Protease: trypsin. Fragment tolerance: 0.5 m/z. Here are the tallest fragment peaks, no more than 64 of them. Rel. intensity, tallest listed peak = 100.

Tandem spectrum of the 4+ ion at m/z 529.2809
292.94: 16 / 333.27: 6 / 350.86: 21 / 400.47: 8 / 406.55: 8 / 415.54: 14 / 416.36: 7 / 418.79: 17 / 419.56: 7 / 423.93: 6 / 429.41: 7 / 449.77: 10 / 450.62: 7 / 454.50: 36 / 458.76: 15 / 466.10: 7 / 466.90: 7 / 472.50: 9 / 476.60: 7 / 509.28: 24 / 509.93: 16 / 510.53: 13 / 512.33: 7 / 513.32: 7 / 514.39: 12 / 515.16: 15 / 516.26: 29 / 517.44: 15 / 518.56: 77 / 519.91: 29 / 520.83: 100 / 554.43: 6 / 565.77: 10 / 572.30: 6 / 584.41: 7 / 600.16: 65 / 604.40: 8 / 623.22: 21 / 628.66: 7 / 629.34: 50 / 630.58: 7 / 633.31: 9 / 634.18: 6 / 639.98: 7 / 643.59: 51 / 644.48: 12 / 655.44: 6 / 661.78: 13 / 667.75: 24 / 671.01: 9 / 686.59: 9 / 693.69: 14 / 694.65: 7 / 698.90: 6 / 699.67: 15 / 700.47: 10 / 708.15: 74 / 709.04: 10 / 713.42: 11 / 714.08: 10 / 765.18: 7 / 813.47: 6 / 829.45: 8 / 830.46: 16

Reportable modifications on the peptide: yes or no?
No modifications to list.

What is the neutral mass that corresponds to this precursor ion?
2113.094 Da, the result of (m/z minus 1.00728) times 4.

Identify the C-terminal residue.
Arginine, i.e. R.

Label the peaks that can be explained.
518.56 (y9++); 708.15 (y12++); 600.16 (y10++); 643.59 (y11++); 629.34 (y16+++); 454.50 (y8++); 350.86 (b6++); 418.79 (y7++); 515.16 (y13+++); 458.76 (b8++); 472.50 (y12+++); 604.40 (b10++); 829.45 (b7); 639.98 (b11++); 572.30 (b5)

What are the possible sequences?
NDKTLQESYQALQGHLLR, confident

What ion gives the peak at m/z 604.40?
m/z: 604.40 | Ion: b10++ | Description: the first 10 residues (NDKTLQESYQ), charge 2+